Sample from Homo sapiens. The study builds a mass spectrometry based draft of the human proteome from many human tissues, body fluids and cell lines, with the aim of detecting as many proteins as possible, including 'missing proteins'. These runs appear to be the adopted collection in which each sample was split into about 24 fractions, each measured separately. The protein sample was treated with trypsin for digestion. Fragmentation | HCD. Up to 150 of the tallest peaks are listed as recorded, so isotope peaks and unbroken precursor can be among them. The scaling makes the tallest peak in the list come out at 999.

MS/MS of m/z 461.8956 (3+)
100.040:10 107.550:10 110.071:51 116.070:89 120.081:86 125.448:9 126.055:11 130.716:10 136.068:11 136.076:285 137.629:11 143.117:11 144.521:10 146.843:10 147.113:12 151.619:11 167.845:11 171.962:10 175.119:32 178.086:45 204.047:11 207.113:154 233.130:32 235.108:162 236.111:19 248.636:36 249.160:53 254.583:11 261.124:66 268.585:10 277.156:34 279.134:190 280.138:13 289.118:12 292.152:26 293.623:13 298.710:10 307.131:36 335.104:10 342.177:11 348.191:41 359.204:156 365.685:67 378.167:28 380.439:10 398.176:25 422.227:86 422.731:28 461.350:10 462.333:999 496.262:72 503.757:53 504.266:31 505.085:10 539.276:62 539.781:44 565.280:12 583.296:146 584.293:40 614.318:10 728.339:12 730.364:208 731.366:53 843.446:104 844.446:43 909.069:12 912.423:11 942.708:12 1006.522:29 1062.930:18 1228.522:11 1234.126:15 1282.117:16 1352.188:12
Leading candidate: [Acetyl]-TYAYLFSHPSR (secure)
Calculated mass: 1382.6619 Da | Precursor mass error: +2.2 ppm | Matched intensity: 61% | Bonds covered: 8 of 10 | Protein match: Bile salt-activated lipase (CEL, P19835) | Location: 433-443 | Taxon: Homo sapiens | Precursor neutral mass: 1382.665 Da | Order not fixed by the main ion series: T1-Y2, P9-S10
What each peak is: [(175.119, "y1"), (359.204, "y3"), (496.262, "y4"), (248.636, "y4^2"), (583.296, "y5"), (292.152, "y5^2"), (730.364, "y6"), (365.685, "y6^2"), (843.446, "y7"), (422.227, "y7^2"), (1006.522, "y8"), (503.757, "y8^2"), (539.276, "y9^2"), (307.131, "b2"), (378.167, "b3"), (342.177, "y3-NH3"), (565.280, "y5-H2O"), (289.118, "b2-H2O"), (116.070, "a1"), (279.134, "a2"), (207.113, "int(YA-CO)"), (235.108, "int(YA)"), (249.160, "int(YL-CO)"), (277.156, "int(YL)"), (348.191, "int(AYL)"), (110.071, "Imm-H"), (120.081, "Imm-F"), (136.076, "Imm-Y"), (236.111, "int(YA)+i"), (280.138, "a2+i"), (422.731, "y7^2+i"), (539.781, "y9^2+i"), (731.366, "y6+i"), (844.446, "y7+i")]